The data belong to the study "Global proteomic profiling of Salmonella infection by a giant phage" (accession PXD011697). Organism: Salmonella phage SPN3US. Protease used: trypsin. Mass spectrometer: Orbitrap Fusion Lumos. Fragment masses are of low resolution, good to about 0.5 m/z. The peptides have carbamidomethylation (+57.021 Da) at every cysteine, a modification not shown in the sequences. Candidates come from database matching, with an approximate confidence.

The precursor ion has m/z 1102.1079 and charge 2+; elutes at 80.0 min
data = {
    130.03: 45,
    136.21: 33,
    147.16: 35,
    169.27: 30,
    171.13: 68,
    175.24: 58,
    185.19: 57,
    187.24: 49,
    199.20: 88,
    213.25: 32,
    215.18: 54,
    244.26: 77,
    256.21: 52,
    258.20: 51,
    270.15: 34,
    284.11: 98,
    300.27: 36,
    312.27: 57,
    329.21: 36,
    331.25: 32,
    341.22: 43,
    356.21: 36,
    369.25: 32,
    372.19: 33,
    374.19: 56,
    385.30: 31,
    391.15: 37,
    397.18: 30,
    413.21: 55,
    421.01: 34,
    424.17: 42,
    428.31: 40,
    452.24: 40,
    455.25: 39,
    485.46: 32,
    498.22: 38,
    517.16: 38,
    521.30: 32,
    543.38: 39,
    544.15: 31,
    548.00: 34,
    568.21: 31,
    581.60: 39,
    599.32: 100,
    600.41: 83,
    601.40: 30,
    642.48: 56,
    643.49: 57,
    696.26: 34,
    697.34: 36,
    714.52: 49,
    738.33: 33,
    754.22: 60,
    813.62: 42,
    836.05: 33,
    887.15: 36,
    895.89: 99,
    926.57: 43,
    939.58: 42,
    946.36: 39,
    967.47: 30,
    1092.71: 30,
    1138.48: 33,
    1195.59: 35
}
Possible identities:
- VVITPGEPAGSGPDLVVQLAQR 99%
Molecular formula: C97H163N27O31
Calculated mass: 2202.2008 Da
Mass error: +0.2 ppm
Share of listed intensity explained: 23%
Bonds covered: 10 of 21
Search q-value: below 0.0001
Residues whose order the peaks leave open: P5-E7, P8-S11, G12-D14, V17-L19, A20-Q21
Peak identities: 171.13 [a2]; 175.24 [y1]; 199.20 [b2]; 312.27 [b3]; 356.21 [y3-H2O]; 374.19 [y3]; 413.21 [b4]; 696.26 [b7]; 714.52 [y6]; 813.62 [y7]; 926.57 [y8]; 1092.71 [precursor-H2O++]; 1195.59 [y11]